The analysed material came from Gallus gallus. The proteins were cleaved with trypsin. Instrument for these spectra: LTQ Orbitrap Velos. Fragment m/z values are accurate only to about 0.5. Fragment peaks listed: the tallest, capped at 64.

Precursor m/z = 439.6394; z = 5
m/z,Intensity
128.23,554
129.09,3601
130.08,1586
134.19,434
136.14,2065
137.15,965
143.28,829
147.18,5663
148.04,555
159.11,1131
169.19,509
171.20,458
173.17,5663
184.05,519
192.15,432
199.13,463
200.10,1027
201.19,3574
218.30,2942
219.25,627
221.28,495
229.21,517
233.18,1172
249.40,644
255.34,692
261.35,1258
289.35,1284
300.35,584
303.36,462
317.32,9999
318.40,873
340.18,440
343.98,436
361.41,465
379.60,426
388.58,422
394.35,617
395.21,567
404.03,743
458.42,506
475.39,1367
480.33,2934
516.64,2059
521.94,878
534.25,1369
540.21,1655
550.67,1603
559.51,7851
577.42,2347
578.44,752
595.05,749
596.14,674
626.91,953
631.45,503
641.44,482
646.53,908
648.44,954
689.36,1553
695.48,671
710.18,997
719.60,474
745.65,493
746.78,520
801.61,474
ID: KHIYREHFQHVAAPYVAK (secure)
Calculated monoisotopic mass: 2193.1596 Da; Error: +0.5 ppm; Bond coverage: 7 of 17; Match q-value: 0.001; Organism: Gallus gallus
Peak annotations:
m/z 147.18: y1
m/z 218.30: y2
m/z 317.32: y3
m/z 159.11: y3++
m/z 480.33: y4
m/z 577.42: y5
m/z 289.35: y5++
m/z 648.44: y6
m/z 719.60: y7
m/z 516.64: b12+++
m/z 540.21: b13+++
m/z 626.91: b15+++
m/z 129.09: y1-H2O
m/z 201.19: y2-NH3
m/z 559.51: y5-H2O
m/z 631.45: y6-NH3
m/z 136.14: immonium Y
m/z 578.44: y5 M+1